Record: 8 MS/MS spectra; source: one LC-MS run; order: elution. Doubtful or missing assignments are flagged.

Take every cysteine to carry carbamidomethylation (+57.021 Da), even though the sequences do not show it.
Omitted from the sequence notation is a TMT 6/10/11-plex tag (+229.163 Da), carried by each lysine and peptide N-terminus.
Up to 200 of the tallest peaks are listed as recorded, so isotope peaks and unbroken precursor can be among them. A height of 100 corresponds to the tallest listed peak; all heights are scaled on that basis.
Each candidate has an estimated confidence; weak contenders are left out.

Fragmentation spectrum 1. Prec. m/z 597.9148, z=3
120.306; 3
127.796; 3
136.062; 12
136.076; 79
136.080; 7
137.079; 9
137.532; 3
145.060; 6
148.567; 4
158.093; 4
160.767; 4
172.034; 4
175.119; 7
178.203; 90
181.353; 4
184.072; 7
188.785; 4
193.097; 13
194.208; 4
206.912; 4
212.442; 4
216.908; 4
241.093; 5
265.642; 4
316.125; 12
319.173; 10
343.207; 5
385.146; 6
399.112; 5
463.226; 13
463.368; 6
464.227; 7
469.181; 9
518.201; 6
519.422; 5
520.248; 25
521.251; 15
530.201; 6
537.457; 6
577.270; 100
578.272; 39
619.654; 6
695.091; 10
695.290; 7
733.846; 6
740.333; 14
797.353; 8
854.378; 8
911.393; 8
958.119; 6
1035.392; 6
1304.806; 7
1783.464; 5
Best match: not identified
Precursor neutral mass: 1790.723 Da

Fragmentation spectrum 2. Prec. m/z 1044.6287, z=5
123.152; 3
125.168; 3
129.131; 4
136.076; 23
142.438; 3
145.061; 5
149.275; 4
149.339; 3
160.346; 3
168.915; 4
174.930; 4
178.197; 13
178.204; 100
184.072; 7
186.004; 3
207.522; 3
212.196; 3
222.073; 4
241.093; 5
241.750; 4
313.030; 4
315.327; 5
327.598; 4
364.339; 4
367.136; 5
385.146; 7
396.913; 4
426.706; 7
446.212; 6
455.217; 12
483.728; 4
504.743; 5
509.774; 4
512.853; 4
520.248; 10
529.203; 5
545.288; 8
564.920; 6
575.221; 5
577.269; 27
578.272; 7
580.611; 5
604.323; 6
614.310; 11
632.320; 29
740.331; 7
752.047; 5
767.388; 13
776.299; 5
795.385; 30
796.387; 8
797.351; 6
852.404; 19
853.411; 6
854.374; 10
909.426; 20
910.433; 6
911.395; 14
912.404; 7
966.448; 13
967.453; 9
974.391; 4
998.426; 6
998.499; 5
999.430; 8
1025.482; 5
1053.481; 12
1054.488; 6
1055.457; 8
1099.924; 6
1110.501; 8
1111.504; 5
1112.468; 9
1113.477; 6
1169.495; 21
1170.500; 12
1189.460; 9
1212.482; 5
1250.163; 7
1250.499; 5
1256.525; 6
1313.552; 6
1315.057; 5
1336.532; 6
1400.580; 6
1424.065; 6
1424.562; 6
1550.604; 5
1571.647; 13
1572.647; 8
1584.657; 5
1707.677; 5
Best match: unknown
Precursor neutral mass: 5218.107 Da

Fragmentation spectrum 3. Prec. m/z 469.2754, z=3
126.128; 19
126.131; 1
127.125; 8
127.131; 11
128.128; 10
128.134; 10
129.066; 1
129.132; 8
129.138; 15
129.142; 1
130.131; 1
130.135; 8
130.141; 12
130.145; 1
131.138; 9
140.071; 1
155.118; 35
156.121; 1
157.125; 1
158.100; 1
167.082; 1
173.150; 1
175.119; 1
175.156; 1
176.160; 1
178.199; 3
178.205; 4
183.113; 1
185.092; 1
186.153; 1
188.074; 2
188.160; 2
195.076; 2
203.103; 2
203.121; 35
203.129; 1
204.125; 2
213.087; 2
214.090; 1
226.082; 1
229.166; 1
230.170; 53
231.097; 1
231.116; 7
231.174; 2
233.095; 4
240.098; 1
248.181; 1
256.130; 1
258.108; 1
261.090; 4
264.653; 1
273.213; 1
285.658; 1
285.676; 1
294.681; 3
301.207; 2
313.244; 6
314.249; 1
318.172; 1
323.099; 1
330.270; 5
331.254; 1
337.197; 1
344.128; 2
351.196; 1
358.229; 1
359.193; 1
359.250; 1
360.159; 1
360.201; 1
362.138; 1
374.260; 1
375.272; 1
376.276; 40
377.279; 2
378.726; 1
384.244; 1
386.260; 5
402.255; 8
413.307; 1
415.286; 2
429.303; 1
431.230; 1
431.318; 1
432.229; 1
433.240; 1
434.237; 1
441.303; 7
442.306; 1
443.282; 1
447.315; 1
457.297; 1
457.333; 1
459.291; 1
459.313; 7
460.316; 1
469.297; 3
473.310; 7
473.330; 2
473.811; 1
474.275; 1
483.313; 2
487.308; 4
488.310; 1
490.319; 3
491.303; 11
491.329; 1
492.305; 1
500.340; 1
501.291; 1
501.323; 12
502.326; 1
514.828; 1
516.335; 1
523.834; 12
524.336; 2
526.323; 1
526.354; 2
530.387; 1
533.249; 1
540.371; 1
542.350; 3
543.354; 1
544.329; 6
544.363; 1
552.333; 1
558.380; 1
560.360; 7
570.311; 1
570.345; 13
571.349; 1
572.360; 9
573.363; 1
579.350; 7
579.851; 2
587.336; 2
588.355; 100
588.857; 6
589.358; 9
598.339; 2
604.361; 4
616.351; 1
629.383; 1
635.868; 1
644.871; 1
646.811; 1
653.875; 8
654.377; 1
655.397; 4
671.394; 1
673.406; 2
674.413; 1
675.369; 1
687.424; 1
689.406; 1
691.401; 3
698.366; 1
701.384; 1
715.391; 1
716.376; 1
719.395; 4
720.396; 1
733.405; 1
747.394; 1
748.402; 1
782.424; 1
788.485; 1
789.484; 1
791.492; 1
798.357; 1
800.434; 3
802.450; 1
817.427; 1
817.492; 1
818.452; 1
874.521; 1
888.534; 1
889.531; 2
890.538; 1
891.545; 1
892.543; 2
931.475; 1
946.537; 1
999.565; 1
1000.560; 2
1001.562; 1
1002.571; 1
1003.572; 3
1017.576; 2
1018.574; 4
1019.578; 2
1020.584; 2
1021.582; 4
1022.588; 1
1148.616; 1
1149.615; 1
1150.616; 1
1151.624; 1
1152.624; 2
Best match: ATVATENNK - highly likely, 95%
Mass error: +4.6 ppm
Backbone bonds with an ion: 8 of 8
Precursor neutral mass: 1404.804 Da
Ions assigned:
| m/z | ion |
|---|---|
| 376.276 | y1 |
| 490.319 | y2 |
| 604.361 | y3 |
| 733.405 | y4 |
| 301.207 | b1 |
| 402.255 | b2 |
| 501.323 | b3 |
| 572.360 | b4 |
| 673.406 | b5 |
| 802.450 | b6 |
| 359.250 | y1-NH3 |
| 587.336 | y3-NH3 |
| 715.391 | y4-H2O |
| 716.376 | y4-NH3 |
| 817.427 | y5-NH3 |
| 384.244 | b2-H2O |
| 483.313 | b3-H2O |
| 655.397 | b5-H2O |
| 273.213 | a1 |
| 374.260 | a2 |
| 473.330 | a3 |
| 544.363 | a4 |
| 230.170 | cleaved tag |
| 126.128 | reporter |
| 126.131 | reporter |
| 127.125 | reporter |
| 127.131 | reporter |
| 128.128 | reporter |
| 128.134 | reporter |
| 129.132 | reporter |
| 129.138 | reporter |
| 129.142 | reporter |
| 130.131 | reporter |
| 130.135 | reporter |
| 130.141 | reporter |
| 130.145 | reporter |
| 131.138 | reporter |
| 231.174 | cleaved tag iso1 |
| 377.279 | y1 iso1 |
| 502.326 | b3 iso1 |
| 573.363 | b4 iso1 |
| 674.413 | b5 iso1 |

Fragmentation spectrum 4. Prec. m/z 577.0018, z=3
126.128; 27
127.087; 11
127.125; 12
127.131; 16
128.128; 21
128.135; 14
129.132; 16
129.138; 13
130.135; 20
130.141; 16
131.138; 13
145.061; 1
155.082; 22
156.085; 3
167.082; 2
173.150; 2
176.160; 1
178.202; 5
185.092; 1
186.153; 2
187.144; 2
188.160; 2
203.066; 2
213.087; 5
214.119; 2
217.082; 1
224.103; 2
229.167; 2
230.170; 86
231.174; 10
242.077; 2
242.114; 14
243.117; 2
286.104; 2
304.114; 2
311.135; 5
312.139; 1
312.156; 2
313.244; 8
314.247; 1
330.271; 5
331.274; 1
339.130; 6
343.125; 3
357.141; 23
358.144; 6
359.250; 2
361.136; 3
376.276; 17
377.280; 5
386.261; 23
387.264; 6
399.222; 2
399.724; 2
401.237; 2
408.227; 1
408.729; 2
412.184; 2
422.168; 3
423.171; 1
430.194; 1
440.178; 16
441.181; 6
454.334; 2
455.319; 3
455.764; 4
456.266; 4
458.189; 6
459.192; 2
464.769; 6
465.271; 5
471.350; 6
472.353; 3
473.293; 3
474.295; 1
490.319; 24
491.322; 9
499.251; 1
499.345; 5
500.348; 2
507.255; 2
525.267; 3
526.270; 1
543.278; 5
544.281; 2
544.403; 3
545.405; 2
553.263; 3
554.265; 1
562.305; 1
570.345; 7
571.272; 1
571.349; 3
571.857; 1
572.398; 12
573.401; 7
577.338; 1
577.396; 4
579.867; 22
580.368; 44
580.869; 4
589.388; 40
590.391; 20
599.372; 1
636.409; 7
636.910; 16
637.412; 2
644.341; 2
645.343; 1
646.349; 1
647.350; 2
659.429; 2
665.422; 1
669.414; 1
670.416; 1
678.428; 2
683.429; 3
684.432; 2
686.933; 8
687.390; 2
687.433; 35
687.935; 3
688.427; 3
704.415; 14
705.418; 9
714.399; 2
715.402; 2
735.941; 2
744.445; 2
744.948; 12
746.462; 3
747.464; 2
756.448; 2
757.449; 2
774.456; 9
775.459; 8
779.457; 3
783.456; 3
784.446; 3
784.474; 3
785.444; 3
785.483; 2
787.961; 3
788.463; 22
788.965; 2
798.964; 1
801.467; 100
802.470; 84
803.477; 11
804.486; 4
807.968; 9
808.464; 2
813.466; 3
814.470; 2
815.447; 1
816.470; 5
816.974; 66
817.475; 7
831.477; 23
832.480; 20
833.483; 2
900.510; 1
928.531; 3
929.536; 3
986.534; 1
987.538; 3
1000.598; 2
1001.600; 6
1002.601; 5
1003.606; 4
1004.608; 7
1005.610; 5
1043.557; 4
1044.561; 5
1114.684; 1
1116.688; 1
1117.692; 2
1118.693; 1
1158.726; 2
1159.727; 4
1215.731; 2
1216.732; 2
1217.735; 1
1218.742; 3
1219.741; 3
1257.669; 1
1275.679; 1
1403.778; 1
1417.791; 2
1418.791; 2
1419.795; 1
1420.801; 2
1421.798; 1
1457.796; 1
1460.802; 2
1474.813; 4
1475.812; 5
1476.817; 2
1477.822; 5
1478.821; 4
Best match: no confident match
Precursor neutral mass: 1727.984 Da

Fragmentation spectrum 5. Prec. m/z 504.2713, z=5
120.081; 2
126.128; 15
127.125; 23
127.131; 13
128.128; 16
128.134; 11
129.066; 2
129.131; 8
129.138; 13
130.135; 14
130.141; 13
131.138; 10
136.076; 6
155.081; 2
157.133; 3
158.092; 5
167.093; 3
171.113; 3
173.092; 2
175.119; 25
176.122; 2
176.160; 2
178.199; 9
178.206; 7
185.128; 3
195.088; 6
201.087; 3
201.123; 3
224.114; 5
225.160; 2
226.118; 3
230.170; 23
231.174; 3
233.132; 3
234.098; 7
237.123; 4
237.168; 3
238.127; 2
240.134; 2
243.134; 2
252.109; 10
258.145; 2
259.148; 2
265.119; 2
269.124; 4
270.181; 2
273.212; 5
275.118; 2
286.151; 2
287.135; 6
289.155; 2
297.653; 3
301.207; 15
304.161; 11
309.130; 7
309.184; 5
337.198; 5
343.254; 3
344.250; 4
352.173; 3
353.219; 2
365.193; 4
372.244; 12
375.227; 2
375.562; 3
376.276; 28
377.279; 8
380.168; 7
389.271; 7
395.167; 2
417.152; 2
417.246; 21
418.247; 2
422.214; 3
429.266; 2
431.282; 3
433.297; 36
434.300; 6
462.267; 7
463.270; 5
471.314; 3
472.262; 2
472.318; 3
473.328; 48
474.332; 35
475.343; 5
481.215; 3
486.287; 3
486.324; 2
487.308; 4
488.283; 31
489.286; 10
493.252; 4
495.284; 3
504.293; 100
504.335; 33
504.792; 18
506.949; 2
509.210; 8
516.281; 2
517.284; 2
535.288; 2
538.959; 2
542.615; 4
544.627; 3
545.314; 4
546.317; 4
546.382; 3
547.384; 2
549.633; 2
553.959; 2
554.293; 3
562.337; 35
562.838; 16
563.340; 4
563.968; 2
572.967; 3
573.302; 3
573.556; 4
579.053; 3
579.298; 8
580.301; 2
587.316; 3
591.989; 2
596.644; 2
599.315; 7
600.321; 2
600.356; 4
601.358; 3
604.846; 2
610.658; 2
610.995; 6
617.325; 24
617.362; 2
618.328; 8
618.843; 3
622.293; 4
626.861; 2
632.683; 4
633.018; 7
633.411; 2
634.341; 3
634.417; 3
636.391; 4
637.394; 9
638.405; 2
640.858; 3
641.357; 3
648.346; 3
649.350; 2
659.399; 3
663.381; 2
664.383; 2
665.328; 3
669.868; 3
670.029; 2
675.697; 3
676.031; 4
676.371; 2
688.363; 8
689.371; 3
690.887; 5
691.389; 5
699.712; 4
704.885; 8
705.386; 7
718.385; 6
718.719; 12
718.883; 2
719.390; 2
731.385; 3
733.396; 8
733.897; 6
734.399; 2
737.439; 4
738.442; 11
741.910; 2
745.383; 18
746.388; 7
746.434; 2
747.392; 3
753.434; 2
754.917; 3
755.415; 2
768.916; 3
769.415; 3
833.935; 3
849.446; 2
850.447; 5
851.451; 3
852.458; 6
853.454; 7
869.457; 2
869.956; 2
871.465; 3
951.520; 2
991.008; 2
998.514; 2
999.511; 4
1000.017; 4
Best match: not identified
Precursor neutral mass: 2516.320 Da

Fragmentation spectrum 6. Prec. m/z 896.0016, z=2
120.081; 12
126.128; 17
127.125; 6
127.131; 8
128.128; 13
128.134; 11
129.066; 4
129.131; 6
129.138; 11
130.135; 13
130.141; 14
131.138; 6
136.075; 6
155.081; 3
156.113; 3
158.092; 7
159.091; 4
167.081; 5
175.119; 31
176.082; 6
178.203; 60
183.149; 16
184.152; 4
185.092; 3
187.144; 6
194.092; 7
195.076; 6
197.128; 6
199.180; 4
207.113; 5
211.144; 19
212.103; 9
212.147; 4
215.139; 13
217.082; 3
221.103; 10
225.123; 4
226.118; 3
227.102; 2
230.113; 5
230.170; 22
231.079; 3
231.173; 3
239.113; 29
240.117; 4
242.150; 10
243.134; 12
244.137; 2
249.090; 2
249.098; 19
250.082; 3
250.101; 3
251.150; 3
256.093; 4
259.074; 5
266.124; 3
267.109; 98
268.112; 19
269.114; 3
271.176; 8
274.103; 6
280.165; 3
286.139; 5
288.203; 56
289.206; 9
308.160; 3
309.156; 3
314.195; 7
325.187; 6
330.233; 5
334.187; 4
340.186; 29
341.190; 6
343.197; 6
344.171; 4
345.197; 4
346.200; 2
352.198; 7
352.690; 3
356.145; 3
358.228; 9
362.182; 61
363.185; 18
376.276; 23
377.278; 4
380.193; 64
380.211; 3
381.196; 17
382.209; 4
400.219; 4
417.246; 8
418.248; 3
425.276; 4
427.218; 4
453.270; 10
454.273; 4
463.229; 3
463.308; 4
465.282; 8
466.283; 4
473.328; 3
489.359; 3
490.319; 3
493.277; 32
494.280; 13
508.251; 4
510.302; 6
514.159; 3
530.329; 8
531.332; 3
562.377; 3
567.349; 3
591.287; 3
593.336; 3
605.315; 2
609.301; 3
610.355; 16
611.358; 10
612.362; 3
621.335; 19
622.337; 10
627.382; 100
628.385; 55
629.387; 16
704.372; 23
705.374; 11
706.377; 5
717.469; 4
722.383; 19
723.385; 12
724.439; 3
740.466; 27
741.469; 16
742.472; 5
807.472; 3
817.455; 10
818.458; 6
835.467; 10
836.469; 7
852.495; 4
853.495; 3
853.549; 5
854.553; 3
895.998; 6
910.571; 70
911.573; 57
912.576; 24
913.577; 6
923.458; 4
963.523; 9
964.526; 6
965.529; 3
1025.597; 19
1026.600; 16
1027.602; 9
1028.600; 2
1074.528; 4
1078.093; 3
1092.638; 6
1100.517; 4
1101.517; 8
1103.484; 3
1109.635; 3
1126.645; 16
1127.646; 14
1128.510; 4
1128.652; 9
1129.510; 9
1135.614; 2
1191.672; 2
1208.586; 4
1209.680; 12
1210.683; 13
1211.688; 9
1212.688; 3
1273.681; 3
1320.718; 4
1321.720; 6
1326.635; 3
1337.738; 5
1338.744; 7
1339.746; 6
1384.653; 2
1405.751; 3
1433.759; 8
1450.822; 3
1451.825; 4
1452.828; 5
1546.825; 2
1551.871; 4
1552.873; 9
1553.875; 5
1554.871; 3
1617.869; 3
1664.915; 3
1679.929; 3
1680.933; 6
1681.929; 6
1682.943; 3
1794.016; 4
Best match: none found
Precursor neutral mass: 1789.989 Da

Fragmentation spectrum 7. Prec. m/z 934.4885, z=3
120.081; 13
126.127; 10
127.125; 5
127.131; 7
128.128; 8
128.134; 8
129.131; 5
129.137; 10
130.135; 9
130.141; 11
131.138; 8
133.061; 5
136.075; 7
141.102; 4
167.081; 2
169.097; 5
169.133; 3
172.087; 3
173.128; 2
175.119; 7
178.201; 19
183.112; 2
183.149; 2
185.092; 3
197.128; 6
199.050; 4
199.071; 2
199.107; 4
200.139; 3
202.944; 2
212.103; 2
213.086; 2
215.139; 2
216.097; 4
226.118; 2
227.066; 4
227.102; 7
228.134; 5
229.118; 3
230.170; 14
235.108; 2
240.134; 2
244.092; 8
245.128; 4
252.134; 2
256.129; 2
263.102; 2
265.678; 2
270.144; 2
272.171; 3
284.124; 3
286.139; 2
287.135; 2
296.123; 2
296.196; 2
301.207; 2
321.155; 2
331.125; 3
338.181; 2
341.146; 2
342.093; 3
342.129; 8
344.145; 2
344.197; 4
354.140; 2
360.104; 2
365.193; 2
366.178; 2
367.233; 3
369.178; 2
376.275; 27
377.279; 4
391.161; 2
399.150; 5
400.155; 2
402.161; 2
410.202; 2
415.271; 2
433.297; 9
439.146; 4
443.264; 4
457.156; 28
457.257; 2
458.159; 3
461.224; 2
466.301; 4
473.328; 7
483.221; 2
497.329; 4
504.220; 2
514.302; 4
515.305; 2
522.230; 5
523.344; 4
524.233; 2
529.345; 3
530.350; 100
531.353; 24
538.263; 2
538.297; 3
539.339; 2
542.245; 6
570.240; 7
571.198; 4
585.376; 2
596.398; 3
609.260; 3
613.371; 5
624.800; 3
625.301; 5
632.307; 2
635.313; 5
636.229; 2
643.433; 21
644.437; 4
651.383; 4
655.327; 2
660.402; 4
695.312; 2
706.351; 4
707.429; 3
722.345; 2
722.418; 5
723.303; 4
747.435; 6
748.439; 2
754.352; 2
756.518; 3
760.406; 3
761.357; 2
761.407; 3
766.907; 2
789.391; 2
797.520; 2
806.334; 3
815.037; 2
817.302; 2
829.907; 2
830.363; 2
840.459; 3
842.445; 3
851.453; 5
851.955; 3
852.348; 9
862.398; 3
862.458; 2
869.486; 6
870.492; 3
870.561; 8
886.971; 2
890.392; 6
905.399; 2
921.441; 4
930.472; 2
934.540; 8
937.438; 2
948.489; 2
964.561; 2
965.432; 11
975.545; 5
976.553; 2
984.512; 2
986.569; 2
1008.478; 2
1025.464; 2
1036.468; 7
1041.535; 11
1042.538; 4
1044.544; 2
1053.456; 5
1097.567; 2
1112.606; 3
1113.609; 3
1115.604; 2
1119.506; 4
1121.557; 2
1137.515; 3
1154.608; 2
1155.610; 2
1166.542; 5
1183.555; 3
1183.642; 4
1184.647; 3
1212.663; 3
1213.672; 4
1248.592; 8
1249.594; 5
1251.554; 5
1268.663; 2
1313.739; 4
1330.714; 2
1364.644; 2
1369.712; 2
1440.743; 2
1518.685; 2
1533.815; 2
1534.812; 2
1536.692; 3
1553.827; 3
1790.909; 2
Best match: no confident match
Precursor neutral mass: 2800.444 Da

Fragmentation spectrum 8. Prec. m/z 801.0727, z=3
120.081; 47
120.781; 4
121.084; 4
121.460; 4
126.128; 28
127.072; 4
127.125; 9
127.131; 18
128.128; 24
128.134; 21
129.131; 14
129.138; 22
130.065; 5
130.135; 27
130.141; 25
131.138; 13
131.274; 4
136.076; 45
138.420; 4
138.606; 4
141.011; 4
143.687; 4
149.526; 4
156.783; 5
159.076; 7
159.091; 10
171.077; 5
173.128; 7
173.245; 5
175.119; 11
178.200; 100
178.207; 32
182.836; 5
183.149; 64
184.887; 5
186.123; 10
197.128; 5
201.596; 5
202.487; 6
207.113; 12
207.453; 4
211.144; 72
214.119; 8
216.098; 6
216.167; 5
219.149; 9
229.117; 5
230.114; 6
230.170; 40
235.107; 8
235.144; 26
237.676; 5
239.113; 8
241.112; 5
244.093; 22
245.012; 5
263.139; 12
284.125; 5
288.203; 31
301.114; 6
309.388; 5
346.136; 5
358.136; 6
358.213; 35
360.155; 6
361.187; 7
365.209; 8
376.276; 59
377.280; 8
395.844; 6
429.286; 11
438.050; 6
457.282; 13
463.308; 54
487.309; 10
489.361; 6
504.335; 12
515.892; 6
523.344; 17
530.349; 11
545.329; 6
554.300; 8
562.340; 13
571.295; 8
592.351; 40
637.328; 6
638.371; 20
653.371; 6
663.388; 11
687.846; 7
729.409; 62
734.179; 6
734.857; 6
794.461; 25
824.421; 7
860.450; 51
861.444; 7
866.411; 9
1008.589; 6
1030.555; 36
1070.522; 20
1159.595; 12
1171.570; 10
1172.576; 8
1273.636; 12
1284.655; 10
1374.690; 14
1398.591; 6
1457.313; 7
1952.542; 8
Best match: no confident match
Precursor neutral mass: 2400.196 Da

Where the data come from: Material from Mus musculus was analysed. Conditions of this sample: run type: fraction series; material: liver; genotype: Hlcs floxed; time: 24 h fasted; tmt mix: eGFP-injected control and iCre-injected Hlcs liver knockout; fraction: 14. Cleavage enzyme: trypsin. Tandem mass spectra were obtained on Orbitrap Fusion Lumos by means of HCD fragmentation.